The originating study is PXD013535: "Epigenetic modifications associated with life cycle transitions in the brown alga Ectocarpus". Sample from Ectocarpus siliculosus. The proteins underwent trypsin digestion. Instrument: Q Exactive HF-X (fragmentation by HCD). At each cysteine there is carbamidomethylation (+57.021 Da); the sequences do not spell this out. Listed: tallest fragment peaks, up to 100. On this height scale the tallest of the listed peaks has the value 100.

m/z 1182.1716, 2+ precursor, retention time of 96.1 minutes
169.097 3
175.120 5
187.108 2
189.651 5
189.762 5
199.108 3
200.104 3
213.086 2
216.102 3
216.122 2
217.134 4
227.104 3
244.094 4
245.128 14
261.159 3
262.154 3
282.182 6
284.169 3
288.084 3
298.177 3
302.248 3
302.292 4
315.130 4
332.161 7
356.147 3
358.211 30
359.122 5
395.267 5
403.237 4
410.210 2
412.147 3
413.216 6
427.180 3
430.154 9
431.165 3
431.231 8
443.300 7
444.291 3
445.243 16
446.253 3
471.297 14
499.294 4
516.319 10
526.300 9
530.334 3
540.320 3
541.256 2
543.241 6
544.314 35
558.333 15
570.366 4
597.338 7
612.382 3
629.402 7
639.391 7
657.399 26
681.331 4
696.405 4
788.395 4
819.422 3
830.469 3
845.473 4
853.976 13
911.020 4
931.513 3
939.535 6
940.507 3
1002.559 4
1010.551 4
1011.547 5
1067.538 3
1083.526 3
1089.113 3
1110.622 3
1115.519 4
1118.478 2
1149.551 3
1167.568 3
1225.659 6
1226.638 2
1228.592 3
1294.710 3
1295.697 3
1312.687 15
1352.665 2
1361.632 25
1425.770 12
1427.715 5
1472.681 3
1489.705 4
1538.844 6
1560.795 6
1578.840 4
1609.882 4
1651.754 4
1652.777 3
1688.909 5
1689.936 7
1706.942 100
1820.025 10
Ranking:
* VSPFLIPALISNTASGVVAIEHK (99%)
Molecular formula: C109H179N27O31
Theoretical neutral mass: 2362.3260 Da
Precursor error: +1.1 ppm
Explained intensity: 63%
Measured neutral mass: 2362.329 Da
Order not shown by the fragments: V1-S2, P3-F4, N12-T13, S15-V17, H22-K23
Annotated peaks: b2-H2O 169.097, b2 187.108, int. PF-CO 217.134, int. PF 245.128, int. FL 261.159, int. IPA 282.182, y2 284.169, int. SPF 332.161, int. PFL 358.211, int. LIPA 395.267, a4 403.237, y3 413.216, b4 431.231, int. SPFL 445.243, int. PFLI 471.297, a5 516.319, y4 526.300, b5 544.314, y5 597.338, a6 629.402, b6-H2O 639.391, b6 657.399, y6 696.405, y17-NH3^2 845.473, y17^2 853.976, y9 939.535, y10 1010.551, y10 M+1 1011.547, y21^2 1089.113, y12 1225.659, y13 1312.687, y14 1425.770, y15 1538.844, y16 1609.882, y17-H2O 1688.909, y17-NH3 1689.936, y17 1706.942, y18 1820.025